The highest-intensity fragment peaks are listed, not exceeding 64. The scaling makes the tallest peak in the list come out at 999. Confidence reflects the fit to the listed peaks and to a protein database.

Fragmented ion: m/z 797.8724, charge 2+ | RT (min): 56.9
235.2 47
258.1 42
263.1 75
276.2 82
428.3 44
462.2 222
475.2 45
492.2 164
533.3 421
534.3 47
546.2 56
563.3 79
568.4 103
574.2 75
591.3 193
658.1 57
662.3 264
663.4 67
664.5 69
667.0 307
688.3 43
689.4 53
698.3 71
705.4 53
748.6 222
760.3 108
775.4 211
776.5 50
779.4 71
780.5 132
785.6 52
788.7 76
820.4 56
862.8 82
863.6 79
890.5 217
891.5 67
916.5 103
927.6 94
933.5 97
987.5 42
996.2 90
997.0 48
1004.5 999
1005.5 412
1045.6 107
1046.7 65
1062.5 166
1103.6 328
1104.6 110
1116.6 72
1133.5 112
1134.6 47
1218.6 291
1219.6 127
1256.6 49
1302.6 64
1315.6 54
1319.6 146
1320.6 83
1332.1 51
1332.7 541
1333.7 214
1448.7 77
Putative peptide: VYNDVNDLEAWEK (prob. 99%)
Molecular formula: C71H103N17O25
Error: -0.5 ppm
Explained intensity: 84%
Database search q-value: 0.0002
Protein match: Iron-containing alcohol dehydrogenase (CD630_02740, Q18D18)
Organism: Clostridioides difficile
Precursor neutral mass: 1593.730 Da
Order taken from the database: none
Labelled peaks: 276.2 -> y(2); 462.2 -> y(3); 533.3 -> y(4); 662.3 -> y(5); 775.4 -> y(6); 890.5 -> y(7); 1004.5 -> y(8); 1103.6 -> y(9); 1218.6 -> y(10); 1332.7 -> y(11); 667.0 -> y(11)++; 748.6 -> y(12)++; 263.1 -> b(2); 492.2 -> b(4); 591.3 -> b(5); 705.4 -> b(6); 820.4 -> b(7); 933.5 -> b(8); 1062.5 -> b(9); 1133.5 -> b(10); 1319.6 -> b(11); 1448.7 -> b(12); 258.1 -> y(2)-H2O; 987.5 -> y(8)-NH3; 1315.6 -> y(11)-NH3; 475.2 -> b(4)-NH3; 574.2 -> b(5)-NH3; 688.3 -> b(6)-NH3; 916.5 -> b(8)-NH3; 1045.6 -> b(9)-NH3; 1116.6 -> b(10)-NH3; 1302.6 -> b(11)-NH3; 235.2 -> a(2); 563.3 -> a(5); 534.3 -> y(4) 13C; 663.4 -> y(5) 13C; 776.5 -> y(6) 13C; 891.5 -> y(7) 13C; 1005.5 -> y(8) 13C; 1046.7 -> b(9)-NH3 13C; 1104.6 -> y(9) 13C; 1134.6 -> b(10) 13C; 1219.6 -> y(10) 13C; 1320.6 -> b(11) 13C; 1333.7 -> y(11) 13C

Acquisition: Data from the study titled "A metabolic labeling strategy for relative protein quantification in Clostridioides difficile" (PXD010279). The sample under study is from Clostridioides difficile 630. The study establishes 15N metabolic labeling for relative protein quantification in Clostridioides difficile 630Δerm. Cytosolic proteomes of cells grown in complex medium (BHI) and two minimal media (CDMM, CDCM), harvested in late exponential and early stationary phase in biological triplicates, were spiked with a 15N-labelled heavy standard and compared with label-free quantification (NSAF, LFQ). Sample conditions: strain: 630Δerm; material: cells; extract: cytosolic protein fraction; medium: brain heart infusion (BHI) complex medium; time: late exponential phase; internal standard: 15N-labelled cells grown on 15N-CDCM. Enzyme: trypsin. Precursors were fragmented using CID; instrument: LTQ Orbitrap Velos. Expect fragment mass errors of up to 0.5 m/z.